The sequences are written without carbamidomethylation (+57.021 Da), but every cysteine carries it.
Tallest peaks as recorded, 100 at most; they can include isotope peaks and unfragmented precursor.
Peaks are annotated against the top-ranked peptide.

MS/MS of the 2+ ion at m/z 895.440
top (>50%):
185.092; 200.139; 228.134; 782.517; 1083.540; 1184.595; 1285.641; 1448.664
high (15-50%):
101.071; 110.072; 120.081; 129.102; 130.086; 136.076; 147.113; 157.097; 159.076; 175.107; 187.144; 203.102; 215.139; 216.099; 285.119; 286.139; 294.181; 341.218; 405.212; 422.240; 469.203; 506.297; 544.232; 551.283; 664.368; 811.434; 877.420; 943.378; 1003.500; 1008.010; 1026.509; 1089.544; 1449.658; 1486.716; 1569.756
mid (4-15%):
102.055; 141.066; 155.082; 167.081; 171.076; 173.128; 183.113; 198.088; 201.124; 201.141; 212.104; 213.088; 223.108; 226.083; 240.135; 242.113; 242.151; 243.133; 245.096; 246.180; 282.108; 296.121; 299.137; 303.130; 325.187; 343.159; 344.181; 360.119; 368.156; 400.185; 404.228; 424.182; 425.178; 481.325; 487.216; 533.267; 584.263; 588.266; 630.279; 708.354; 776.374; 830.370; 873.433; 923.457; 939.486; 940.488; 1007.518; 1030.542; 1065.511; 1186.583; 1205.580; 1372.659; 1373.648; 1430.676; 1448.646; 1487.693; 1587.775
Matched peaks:
147.113 y1 +K
294.181 y2 +F
422.240 y3 +Q
551.283 y4 +E
664.368 y5 +L
811.434 y6 +F
939.486 y7 +Q
1083.540 y9 +GS
1184.595 y10 +T
1285.641 y11 +T
1486.716 y14 +GGS
1587.775 y15 +T
203.102 b2 +TT
129.102 y1-H2O
130.086 y1-NH3
404.228 y3-H2O
405.212 y3-NH3
533.267 y4-H2O
1569.756 y15-H2O
185.092 b2-H2O
286.139 b3-H2O
343.159 b4-H2O
400.185 b5-H2O
487.216 b6-H2O
588.266 b7-H2O
175.107 a2
198.088 int(TGG-H2O)
216.099 int(TGG)
303.130 int(TGGS)
101.071 Q immonium
102.055 E immonium
120.081 F immonium
Leading candidate: TTTGGSTTGSQFLEQFK, probable
Chemical formula: C77H120N20O29
Monoisotopic mass: 1788.8530 Da
Bond coverage: 12 of 16
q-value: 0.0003
From protein: Ubiquitin-associated protein 2-like isoform X1 (ubap2l, A0A8M2B5X1)
Neutral mass: 1788.865 Da
Order not shown by the fragments: G4-S6, G9-S10

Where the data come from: Sampled organism(s): Danio rerio. Sample details: material: larval heads. Protein digestion was performed with trypsin. The experiment used Q Exactive as its mass spectrometer. Charge deconvolution was applied to those fragments whose charge was readable.